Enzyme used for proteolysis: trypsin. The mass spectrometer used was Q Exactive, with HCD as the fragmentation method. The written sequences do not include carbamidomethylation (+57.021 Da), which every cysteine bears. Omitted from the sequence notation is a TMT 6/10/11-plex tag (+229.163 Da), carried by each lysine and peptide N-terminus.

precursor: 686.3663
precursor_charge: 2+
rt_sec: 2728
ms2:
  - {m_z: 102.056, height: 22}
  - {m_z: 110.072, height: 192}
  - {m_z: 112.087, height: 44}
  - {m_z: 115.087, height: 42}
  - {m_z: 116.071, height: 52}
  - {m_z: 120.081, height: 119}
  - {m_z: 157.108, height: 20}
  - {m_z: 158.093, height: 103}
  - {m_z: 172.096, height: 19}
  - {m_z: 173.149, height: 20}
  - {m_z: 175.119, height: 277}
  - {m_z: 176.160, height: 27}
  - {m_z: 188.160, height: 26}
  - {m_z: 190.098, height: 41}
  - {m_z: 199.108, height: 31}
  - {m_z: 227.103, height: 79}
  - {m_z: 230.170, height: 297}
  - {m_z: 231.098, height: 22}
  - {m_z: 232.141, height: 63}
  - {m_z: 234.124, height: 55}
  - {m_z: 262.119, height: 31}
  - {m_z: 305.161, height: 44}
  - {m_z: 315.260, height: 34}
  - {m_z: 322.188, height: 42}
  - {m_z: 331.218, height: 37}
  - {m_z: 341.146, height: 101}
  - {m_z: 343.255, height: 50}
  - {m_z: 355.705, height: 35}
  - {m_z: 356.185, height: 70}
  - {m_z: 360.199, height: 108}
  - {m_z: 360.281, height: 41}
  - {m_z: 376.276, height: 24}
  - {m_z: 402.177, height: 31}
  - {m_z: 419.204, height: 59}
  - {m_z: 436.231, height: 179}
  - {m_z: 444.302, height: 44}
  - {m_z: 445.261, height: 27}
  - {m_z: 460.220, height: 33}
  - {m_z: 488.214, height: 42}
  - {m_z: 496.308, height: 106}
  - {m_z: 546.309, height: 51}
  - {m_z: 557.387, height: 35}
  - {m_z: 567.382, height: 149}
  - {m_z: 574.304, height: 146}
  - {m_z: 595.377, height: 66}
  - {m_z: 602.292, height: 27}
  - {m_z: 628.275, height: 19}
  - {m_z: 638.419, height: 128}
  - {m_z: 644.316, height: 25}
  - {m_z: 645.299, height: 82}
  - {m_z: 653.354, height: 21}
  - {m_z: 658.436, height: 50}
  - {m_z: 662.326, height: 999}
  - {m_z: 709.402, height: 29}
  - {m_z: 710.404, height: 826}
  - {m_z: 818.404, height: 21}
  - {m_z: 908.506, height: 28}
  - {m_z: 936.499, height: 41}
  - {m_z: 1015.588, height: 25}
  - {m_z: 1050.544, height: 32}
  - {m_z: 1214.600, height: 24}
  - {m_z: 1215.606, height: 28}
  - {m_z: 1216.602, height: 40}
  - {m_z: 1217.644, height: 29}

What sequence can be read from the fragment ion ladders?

For the precursor at m/z 686.3663 in charge state 2+, the neutral mass is 1370.718 Da.

The y series is read from the C-terminus and starts from water plus a proton (19.018):
y1 175.119: +156.101 = R
y2 322.188: +147.069 = F
y3 436.231: +114.043 = N
y5 662.326: +226.095 = tentatively E + P, order unknown
MH+ minus the last y ion: 709.40 = an unresolved gap

b series, N-terminal residue first, counted from a proton (1.007):
b1 343.255: +342.248 = L/I with the terminal +229.16
b2 496.308: +153.053 = H(+15.99)
b3 595.377: +99.069 = V
b4 710.404: +115.027 = D
b6 936.499: +226.095 = tentatively E + P, order unknown
b7 1050.544: +114.045 = N
From the last b ion to the whole peptide (MH+, less water): 303.17 = tentatively F + R, order unknown

What the steps support is LH[Oxidation]VD{226.095}NFR; they leave the rest open. Each L may be isoleucine.

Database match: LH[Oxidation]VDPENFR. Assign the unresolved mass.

226.095 = PE (calculated 226.095)
The whole peptide comes to 1370.715 Da, against 1370.718 measured.

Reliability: high
Explained peaks: E immonium 102.056, H immonium 110.072, R-NH3 immonium 112.087, F immonium 120.081, y1-H2O 157.108, y1-NH3 158.093, y1 175.119, internal-PE-CO 199.108, internal-PE 227.103, tag ion 230.170, internal-NF-CO 234.124, internal-NF 262.119, y2-NH3 305.161, a1 315.260, y2 322.188, internal-PEN 341.146, b1 343.255, b4^2 355.705, y3-NH3 419.204, y3 436.231, internal-PENF 488.214, b2 496.308, a3 567.382, b3 595.377, y5-H2O 644.316, y5-NH3 645.299, y5 662.326, b4 710.404, a6 908.506, b6 936.499, b7 1050.544